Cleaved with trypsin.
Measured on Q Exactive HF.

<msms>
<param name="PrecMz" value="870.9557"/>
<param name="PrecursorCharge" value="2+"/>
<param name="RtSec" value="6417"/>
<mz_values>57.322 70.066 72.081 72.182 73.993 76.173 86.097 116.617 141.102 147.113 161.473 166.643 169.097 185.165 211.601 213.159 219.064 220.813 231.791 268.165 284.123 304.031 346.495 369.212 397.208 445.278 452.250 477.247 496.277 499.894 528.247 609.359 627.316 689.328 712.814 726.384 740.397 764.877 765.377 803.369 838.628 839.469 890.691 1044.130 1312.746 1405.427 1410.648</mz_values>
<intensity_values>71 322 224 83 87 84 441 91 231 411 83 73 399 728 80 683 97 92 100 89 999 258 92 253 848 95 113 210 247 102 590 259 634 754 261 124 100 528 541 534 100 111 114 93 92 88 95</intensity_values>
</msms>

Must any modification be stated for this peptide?
Yes, this peptide carries carbamidomethylation on C13.

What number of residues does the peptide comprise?
16 amino acid residues.

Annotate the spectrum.
147.113 y1 +K | 477.247 y4 +C[Carbamidomethyl]GL | 689.328 y6 +PD | 803.369 y7 +N | 764.877 y14^2 | 213.159 b2 +VL | 496.277 b5 +PAD | 609.359 b6 +L | 740.397 b7 +M | 839.469 b8 +V | 185.165 a2 | 141.102 int. PA-CO | 169.097 int. PA | 284.123 int. PAD | 397.208 int. LPAD | 528.247 int. PADLM | 627.316 int. PADLMV | 70.066 immonium P | 72.081 immonium V | 86.097 immonium L/I | 765.377 y14^2 13C

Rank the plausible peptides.
VLPADLMVVNPDC[Carbamidomethyl]GLK
Certainty: 99%
Next best: -

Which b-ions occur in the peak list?
b2, b5, b6, b7 and b8.